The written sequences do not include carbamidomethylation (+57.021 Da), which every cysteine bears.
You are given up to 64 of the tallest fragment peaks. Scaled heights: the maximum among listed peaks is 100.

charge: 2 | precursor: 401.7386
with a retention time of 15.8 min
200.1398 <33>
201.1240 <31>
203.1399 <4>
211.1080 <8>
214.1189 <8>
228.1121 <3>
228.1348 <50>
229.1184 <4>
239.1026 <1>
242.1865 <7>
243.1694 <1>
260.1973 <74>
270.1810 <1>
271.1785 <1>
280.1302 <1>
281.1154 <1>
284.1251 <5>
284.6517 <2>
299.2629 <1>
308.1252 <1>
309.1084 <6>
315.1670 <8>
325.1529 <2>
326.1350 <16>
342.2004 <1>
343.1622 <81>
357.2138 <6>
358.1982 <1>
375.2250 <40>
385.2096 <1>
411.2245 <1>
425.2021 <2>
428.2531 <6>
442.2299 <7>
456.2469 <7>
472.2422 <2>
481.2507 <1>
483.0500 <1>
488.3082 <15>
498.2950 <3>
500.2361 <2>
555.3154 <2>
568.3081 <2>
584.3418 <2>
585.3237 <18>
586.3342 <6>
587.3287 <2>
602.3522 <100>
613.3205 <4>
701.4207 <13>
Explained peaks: y5 at 602.35 | internal NID at 343.16 | y2 at 260.20 | internal NI at 228.13 | y3 at 375.23 | internal NI-28 at 200.14 | b2 at 201.12 | y5-17 at 585.32 | y4 at 488.31 | y6 at 701.42 | b3 at 315.17 | internal VN at 214.12 | y2-18 at 242.19 | internal VNID at 442.23 | internal NIDI at 456.25 | b4 at 428.25 | y3-18 at 357.21 | internal ID at 229.12 | y5-18 at 584.34 | y2-17 at 243.17 | b4-17 at 411.22 | y3-17 at 358.20 | internal IDI at 342.20
Sequences that fit:
1) TVNIDIK [almost certain, 99%]
PTMs: none | Calculated mass: 801.4596 Da | Explained intensity: 86% | Bond coverage: 5 of 6 | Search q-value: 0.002 | Neutral mass: 801.463 Da | Cleavage: one end was not made by the enzyme | Order not shown by the fragments: I6-K7

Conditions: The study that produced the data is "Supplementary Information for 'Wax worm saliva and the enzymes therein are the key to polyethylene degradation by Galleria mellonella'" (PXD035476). Derived from Galleria mellonella. Saliva diluted in Tris-Cl/NaCl/DTT/glycerol buffer; tryptic peptides separated on Easy-nLC 1000 with PepMap C18 (15 cm), 60 min gradient; Q Exactive HF, data-dependent top-15 HCD, positive mode; Sequest/Proteome Discoverer search. Proteins were digested with trypsin. The spectra were recorded on Q Exactive HF.